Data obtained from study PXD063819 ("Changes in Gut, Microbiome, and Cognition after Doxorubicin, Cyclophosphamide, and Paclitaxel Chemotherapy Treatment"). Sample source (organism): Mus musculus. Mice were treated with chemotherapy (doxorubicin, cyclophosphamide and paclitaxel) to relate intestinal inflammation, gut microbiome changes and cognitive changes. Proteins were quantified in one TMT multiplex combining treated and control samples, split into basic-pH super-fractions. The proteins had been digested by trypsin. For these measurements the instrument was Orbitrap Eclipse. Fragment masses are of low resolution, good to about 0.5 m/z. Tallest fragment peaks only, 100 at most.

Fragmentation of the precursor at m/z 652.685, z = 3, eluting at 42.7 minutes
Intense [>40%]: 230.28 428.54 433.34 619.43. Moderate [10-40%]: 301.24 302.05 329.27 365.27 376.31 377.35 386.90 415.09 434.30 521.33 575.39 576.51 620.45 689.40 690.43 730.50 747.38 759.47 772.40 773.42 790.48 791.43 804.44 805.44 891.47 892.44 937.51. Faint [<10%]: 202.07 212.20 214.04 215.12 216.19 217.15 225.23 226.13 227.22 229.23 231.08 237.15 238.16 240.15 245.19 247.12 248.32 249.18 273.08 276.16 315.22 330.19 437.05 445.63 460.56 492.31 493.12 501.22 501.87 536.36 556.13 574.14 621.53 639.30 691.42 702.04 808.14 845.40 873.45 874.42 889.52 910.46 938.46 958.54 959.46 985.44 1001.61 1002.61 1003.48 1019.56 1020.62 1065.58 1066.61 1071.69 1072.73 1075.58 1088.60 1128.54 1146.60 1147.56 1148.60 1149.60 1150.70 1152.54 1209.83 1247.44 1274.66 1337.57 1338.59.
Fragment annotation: 301.24: a1, 329.27: b1, 376.31: y1, 433.34: y2, 434.30: y2 M+1, 575.39: b3, 576.51: b3 M+1, 619.43: y3, 620.45: y3 M+1, 689.40: b4, 730.50: y4-NH3, 747.38: y4, 772.40: b5-H2O, 790.48: b5, 804.44: y5, 805.44: y5 M+1, 873.45: y6-H2O, 891.47: y6, 937.51: b6, 938.46: b6 M+1, 1019.56: y7, 1020.62: y7 M+1, 1065.58: b7, 1149.60: y8-NH3, 1152.54: b8, 1337.57: b10
What it could be:
#1 [TMT6plex]-VVFNTM[Oxidation]QSGQWGK[TMT6plex] - firm, 99%
Theoretical neutral mass: 1955.0341 Da; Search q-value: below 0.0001; Protein match: Galectin-4 (Lgals4, Q8K419); Protein positions: 74-86; Neutral mass: 1955.033 Da; Residues whose order the peaks leave open: V2-F3